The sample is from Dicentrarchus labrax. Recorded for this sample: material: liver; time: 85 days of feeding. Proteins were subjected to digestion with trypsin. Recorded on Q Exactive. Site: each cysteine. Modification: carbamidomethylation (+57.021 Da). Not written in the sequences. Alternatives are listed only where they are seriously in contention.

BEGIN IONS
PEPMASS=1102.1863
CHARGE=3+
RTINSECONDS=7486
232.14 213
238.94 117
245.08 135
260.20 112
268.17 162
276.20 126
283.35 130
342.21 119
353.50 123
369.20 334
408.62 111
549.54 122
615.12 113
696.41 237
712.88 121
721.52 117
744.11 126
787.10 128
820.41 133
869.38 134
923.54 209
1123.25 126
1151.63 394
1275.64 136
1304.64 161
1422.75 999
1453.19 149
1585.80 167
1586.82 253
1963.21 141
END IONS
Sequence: ATLDEEDLVDSTSDDIYPSSPMQVTLLHGR
ID confidence: toss-up
Competing matches: nothing close
Observed mass: 3303.537 Da
Fragment matches: 1422.75 is y13, 1151.63 is y10, 369.20 is y3, 696.41 is y6, 232.14 is y2, 923.54 is y8, 1585.80 is y14, 268.17 is b3-H2O, 245.08 is internal-DE, 869.38 is b8-H2O